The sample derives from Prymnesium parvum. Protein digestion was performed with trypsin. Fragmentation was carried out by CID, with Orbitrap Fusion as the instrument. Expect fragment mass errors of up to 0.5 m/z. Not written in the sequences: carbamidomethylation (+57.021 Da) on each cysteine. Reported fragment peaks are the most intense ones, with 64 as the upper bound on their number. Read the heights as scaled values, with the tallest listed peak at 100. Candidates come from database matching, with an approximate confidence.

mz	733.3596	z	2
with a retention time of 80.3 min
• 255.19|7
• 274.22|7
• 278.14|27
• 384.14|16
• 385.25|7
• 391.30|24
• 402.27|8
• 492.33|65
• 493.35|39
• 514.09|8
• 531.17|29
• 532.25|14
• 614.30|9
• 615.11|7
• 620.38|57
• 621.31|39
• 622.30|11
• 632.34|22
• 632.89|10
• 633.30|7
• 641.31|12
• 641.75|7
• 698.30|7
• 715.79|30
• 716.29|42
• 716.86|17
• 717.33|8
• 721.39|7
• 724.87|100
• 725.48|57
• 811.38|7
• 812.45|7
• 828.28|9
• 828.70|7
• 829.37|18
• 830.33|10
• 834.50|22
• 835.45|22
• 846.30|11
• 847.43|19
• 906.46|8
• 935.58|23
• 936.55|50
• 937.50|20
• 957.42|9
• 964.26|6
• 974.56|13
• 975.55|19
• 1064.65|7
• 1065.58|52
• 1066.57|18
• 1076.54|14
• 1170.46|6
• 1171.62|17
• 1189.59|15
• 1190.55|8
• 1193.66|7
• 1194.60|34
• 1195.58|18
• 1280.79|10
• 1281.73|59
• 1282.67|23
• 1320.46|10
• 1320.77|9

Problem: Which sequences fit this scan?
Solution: NASEETTLQTLMK
Estimated confidence: confident, 99%

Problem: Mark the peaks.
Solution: b3-H2O+ = 255.19 | y2+ = 278.14 | b4-H2O+ = 384.14 | y3+ = 391.30 | b4+ = 402.27 | y4+ = 492.33 | b5-NH3+ = 514.09 | b5+ = 531.17 | b6-H2O+ = 614.30 | y5+ = 620.38 | b6+ = 632.34 | b7-NH3+ = 716.29 | b8-NH3+ = 829.37 | b8-NH3+ iso1 = 830.33 | y7+ = 834.50 | b8+ = 846.30 | y8+ = 935.58 | b9-NH3+ = 957.42 | b9+ = 974.56 | y9+ = 1064.65 | b11-H2O+ = 1170.46 | b11-NH3+ = 1171.62 | y10+ = 1193.66 | y11+ = 1280.79